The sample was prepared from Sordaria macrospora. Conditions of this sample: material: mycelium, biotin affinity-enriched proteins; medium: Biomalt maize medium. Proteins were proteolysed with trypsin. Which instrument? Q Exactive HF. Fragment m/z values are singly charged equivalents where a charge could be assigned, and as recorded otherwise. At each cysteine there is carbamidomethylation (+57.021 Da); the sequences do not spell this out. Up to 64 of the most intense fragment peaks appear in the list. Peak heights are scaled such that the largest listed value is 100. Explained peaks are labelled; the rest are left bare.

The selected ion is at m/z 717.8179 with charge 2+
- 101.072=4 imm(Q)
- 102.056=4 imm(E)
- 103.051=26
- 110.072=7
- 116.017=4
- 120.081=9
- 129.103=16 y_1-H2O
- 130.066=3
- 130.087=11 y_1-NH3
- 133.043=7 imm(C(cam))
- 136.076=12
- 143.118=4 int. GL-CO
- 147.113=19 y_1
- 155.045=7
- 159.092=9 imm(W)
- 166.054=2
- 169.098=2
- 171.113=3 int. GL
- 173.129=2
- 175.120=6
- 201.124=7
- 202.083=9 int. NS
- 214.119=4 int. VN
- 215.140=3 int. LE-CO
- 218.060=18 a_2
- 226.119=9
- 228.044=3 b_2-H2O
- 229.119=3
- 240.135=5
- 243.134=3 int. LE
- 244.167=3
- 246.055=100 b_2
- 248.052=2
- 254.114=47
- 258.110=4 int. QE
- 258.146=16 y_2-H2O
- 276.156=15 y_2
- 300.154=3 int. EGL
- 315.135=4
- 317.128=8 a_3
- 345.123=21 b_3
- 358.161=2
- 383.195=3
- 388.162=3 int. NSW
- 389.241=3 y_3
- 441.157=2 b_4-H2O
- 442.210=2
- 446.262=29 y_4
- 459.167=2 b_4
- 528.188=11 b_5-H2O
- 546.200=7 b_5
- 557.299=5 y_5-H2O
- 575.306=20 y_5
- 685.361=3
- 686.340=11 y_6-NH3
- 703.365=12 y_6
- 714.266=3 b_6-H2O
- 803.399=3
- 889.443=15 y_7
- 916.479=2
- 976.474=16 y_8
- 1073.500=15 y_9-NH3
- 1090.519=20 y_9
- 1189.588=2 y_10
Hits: {"(+27.99)-GCVNSWQEGLEK": 0.90}
Chemical formula: C60H91N17O22S
Calculated monoisotopic mass: 1433.6245 Da
Precursor mass error: -2.3 ppm
Bonds covered: 10 of 11
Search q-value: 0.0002
Source protein: Biotin carboxylase (SMACR_09567, A0A8S8ZG96)
Protein's organism: Sordaria macrospora
Neutral mass: 1433.621 Da
Stretches of unproven order: G1-C2